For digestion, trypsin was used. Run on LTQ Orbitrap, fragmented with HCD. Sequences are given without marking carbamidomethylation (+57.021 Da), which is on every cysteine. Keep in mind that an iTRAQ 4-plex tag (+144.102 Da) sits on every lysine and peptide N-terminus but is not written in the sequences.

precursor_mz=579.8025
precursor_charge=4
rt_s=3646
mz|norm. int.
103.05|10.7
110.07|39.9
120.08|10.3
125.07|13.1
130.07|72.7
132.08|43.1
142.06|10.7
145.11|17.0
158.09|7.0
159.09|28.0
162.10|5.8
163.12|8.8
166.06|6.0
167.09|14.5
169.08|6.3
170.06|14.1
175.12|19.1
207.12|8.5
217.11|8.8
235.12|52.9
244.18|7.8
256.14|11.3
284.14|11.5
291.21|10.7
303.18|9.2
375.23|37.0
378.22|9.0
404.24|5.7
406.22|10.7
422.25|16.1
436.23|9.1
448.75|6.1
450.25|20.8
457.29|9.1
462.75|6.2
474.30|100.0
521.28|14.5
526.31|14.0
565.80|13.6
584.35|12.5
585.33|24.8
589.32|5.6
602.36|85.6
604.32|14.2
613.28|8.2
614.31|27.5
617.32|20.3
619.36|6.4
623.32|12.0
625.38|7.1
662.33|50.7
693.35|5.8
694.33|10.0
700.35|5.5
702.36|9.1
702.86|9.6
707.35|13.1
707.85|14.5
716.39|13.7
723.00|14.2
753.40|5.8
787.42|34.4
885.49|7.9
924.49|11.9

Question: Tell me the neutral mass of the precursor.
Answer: 2315.181 Da, i.e. (m/z − 1.00728) × 4.

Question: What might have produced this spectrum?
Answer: VVGGCVAHPHSWPWQVSLR
Assignment confidence: almost certain

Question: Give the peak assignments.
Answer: Imm-H 110.07; whole tag 145.11; y_1-NH3 158.09; Imm-W 159.09; y_1 175.12; HP-CO internal 207.12; HP internal 235.12; b_1 244.18; WP-CO internal 256.14; WP internal 284.14; y_3 375.23; b_4 457.29; b_8(2+) 462.75; y_4 474.30; y_5-H2O 584.35; y_5-NH3 585.33; a_5 589.32; y_5 602.36; b_11-H2O(2+) 614.31; b_5 617.32; b_11(2+) 623.32; b_12-H2O(2+) 707.35; b_12-H2O(2+) isotope 707.85; b_6 716.39; b_7 787.42; y_7 885.49; b_8 924.49

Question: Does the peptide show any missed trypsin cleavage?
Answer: No site was missed.

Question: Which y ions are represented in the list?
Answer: y1, y3, y4, y5 and y7.